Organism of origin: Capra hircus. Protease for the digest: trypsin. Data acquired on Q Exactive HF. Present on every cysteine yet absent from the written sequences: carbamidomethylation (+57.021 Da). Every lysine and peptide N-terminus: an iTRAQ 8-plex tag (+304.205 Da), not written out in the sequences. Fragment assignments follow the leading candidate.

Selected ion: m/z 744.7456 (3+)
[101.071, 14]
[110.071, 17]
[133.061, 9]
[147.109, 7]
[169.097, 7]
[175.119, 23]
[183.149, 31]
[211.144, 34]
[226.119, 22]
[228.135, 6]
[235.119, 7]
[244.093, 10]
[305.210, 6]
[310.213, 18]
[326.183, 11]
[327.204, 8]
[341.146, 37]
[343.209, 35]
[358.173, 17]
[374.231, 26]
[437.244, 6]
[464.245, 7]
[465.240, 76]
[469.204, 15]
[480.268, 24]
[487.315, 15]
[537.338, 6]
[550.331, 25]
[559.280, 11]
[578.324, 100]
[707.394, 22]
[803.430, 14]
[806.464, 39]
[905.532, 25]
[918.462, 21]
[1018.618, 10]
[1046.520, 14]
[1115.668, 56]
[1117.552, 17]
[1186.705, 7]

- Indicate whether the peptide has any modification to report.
  No modification to report.

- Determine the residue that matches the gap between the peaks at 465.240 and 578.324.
  Gap of 113.084 observed, consistent with residue mass 113.084 for leucine or isoleucine (L/I).

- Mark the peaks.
  175.119 = y1 +R | 343.209 = y3 +PA | 480.268 = y4 +H | 707.394 = y6 +QV | 806.464 = y7 +V | 905.532 = y8 +V | 1018.618 = y9 +L | 1115.668 = y10 +P | 1186.705 = y11 +A | 465.240 = b1 +C | 578.324 = b2 +L | 803.430 = b4 +PQ | 918.462 = b5 +D | 1046.520 = b6 +Q | 1117.552 = b7 +A | 326.183 = y3-NH3 | 437.244 = a1 | 550.331 = a2 | 169.097 = internal AP | 183.149 = internal LP-CO | 211.144 = internal LP | 226.119 = internal PQ | 228.135 = internal VQ | 235.119 = internal HP | 244.093 = internal QD | 310.213 = internal PLV | 327.204 = internal VVQ | 341.146 = internal PQD | 469.204 = internal PQDQ | 537.338 = internal PLVVQ | 101.071 = imm. Q | 110.071 = imm. H | 305.210 = cleaved tag

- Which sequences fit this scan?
  CLPQDQAPLVVQVHPAR
Assignment confidence: 0.99

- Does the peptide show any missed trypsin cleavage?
  No.

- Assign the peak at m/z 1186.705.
  The signal at m/z 1186.705 is annotated y11: the last 11 residues (APLVVQVHPAR), charge 1+.